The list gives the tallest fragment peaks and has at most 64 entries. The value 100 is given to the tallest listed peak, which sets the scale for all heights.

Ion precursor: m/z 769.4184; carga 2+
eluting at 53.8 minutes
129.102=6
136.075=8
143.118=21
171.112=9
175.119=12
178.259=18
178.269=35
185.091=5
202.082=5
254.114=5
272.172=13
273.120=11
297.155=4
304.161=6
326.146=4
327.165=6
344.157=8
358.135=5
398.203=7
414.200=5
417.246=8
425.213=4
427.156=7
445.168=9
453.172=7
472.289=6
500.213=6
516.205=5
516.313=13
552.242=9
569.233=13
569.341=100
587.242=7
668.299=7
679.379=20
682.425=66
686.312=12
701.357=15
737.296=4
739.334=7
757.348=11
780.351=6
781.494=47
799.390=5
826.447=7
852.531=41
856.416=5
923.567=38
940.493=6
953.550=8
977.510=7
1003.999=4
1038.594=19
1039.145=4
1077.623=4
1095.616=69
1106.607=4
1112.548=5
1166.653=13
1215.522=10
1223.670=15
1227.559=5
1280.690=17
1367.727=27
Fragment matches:
- 175.119: y1
- 272.172: y2
- 472.289: y4
- 569.341: y5
- 682.425: y6
- 781.494: y7
- 852.531: y8
- 923.567: y9
- 1038.594: y10
- 1095.616: y11
- 1166.653: y12
- 1223.670: y13
- 1280.690: y14
- 1367.727: y15
- 171.112: b2
- 686.312: b9
- 757.348: b10
- 856.416: b11
- 297.155: b4-H2O
- 425.213: b6-H2O
- 668.299: b9-H2O
- 739.334: b10-H2O
- 143.118: a2
- 185.091: internal PS
- 202.082: internal SGG
- 273.120: internal SGGA
Best candidate: AVSGGAGDAAVLPSLPR
Assignment confidence: firm
PTMs: none | Mass error: -2.4 ppm | Explained intensity: 65% | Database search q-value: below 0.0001 | Measured neutral mass: 1536.822 Da
Likely interfering peptide: ADEHVIDQGDDGDNFYVIER (3+, m/z 769.68): y2 304.161, y3 417.246, b4 453.172, y4 516.313, b5 552.242, y5 679.379, b7 780.351, y6 826.447, y7 940.493, y10 1227.559

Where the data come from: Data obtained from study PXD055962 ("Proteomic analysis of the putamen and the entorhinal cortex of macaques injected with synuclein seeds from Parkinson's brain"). The sample: organism: Papio (baboon). Enzymatic digestion was performed using trypsin. MS instrument: Orbitrap Fusion Lumos | fragmentation: HCD.